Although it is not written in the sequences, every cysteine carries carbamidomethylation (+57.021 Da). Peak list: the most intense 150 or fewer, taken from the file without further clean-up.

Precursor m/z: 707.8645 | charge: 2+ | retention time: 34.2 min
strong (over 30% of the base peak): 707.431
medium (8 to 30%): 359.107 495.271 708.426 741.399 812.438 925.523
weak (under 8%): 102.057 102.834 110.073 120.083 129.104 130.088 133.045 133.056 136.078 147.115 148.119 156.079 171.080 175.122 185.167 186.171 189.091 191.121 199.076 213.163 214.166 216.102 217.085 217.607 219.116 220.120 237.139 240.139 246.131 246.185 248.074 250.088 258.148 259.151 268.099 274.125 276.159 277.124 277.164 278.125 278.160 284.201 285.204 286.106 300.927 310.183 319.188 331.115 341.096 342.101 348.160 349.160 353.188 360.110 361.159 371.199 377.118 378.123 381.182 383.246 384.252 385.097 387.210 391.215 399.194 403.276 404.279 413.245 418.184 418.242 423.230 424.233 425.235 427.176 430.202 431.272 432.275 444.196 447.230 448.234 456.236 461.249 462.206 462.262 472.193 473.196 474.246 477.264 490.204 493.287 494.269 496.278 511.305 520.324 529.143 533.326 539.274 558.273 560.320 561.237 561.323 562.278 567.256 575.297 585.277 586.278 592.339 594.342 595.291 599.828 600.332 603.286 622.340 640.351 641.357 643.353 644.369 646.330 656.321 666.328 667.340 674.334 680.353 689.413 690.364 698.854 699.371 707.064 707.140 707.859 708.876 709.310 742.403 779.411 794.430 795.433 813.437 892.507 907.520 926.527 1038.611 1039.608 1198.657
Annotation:
147.115 → y1 +K
246.185 → y2 +V
383.246 → y3 +H
511.305 → y4 +Q
640.351 → y5 +E
741.399 → y6 +T
371.199 → y6++
812.438 → y7 +A
925.523 → y8 +L
1038.611 → y9 +L
599.828 → y10++ +C
217.085 → b2 +ES
377.118 → b3 +C
490.204 → b4 +L
603.286 → b5 +L
674.334 → b6 +A
585.277 → b10++
129.104 → y1-H2O
130.088 → y1-NH3
622.340 → y5-H2O
794.430 → y7-H2O
907.520 → y8-H2O
199.076 → b2-H2O
359.107 → b3-H2O
472.193 → b4-H2O
656.321 → b6-H2O
102.057 → a1
189.091 → a2
462.206 → a4
575.297 → a5
646.330 → a6
698.854 → parent-H2O++
707.859 → parent++
237.139 → int. HV
246.131 → int. CL-CO
248.074 → int. SC
274.125 → int. CL
361.159 → int. SCL
387.210 → int. CLL
430.202 → int. ATEQ
474.246 → int. SCLL
110.073 → imm. H
133.045 → imm. C(cam)
148.119 → y1 isotope
360.110 → b3-H2O isotope
378.123 → b3 isotope
384.252 → y3 isotope
473.196 → b4-H2O isotope
600.332 → y10++ isotope
641.357 → y5 isotope
742.403 → y6 isotope
795.433 → y7-H2O isotope
813.437 → y7 isotope
926.527 → y8 isotope
1039.608 → y9 isotope
Matches:
1) ESCLLATEQHVK (prob. 99%)
Modified residues: only the fixed ones; Monoisotopic mass: 1413.6922 Da; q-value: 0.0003; Measured neutral mass: 1413.714 Da; Order not shown by the fragments: E1-S2

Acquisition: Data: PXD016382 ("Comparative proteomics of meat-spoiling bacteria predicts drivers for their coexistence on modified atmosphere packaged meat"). The digesting enzyme was trypsin. The instrument was Q Exactive HF-X, and the fragmentation method was HCD.